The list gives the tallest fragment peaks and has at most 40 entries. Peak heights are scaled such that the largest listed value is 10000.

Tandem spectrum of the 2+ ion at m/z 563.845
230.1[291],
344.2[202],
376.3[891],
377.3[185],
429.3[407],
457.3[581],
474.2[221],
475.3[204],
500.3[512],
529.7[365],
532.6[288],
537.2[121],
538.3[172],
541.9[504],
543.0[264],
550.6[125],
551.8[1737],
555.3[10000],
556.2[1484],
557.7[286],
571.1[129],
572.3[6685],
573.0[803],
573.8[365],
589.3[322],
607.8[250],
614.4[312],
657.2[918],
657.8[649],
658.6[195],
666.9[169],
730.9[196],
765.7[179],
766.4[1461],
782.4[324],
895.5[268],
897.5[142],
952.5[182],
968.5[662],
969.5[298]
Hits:
1. (tmt)-GGIDPLIGR (confidence 0.99)
Mods: a TMT 6/10/11-plex tag on the N-terminus; Formula: C47[13C]4H88N13[15N]O14; Calculated mass: 1125.6709 Da; Backbone bonds with an ion: 6 of 8; Protein: ATP-dependent Clp protease ATP-binding subunit ClpA (clpA, P0ABI1); Organism: Escherichia coli; Precursor neutral mass: 1125.675 Da; Cleavage: one end was not made by the enzyme
Fragment matches: b2 = 344.2, a3 = 429.3, b3 = 457.3, y5 = 555.3, y5 isotope = 556.2, b4 = 572.3, y7-NH3 = 766.4, b6 = 782.4, b7 = 895.5, b8 = 952.5

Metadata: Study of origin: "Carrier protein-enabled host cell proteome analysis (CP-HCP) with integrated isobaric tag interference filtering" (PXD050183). Sample source (organism): Escherichia coli. Conditions of this sample: strain: DH5-alpha; material: cell lysate digest; medium: LB broth. Digestion protease: trypsin. Data were collected with CID fragmentation on Orbitrap Fusion. Expect fragment mass errors of up to 0.5 m/z.